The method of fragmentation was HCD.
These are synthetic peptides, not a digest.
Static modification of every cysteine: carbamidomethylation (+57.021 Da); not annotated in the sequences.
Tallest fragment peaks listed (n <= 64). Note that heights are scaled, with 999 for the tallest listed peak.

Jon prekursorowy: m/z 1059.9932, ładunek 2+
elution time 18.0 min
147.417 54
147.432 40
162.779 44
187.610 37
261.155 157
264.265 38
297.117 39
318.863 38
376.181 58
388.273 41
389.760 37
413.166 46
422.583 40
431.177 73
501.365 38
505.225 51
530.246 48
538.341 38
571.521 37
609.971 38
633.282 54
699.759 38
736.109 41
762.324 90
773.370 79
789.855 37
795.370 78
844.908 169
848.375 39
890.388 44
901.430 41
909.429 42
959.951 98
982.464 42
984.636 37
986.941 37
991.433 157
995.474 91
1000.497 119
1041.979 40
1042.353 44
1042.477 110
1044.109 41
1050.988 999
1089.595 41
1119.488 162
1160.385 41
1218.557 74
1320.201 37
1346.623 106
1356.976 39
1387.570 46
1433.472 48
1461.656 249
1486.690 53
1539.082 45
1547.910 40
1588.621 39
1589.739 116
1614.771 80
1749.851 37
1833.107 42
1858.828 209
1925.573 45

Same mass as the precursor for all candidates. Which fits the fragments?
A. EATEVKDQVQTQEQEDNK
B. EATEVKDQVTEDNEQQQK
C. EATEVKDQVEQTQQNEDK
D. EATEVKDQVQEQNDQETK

Result: A, EATEVKDQVQTQEQEDNK. Counting the matched b and y ions gives 26 for A, 16 for B, 20 for C and 17 for D.

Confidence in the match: confident, 99%
Identified fragments: 261.155 -> y2, 376.181 -> y3, 505.225 -> y4, 633.282 -> y5, 762.324 -> y6, 890.388 -> y7, 991.433 -> y8, 1119.488 -> y9, 1218.557 -> y10, 1346.623 -> y11, 1461.656 -> y12, 1589.739 -> y13, 795.370 -> y13(2+), 844.908 -> y14(2+), 909.429 -> y15(2+), 959.951 -> y16(2+), 995.474 -> y17(2+), 431.177 -> b4, 530.246 -> b5, 773.370 -> b7, 901.430 -> b8, 1000.497 -> b9, 1486.690 -> b13, 1614.771 -> b14, 1858.828 -> b16, 986.941 -> b17(2+), 413.166 -> b4-18, 1050.988 -> p-18(2+)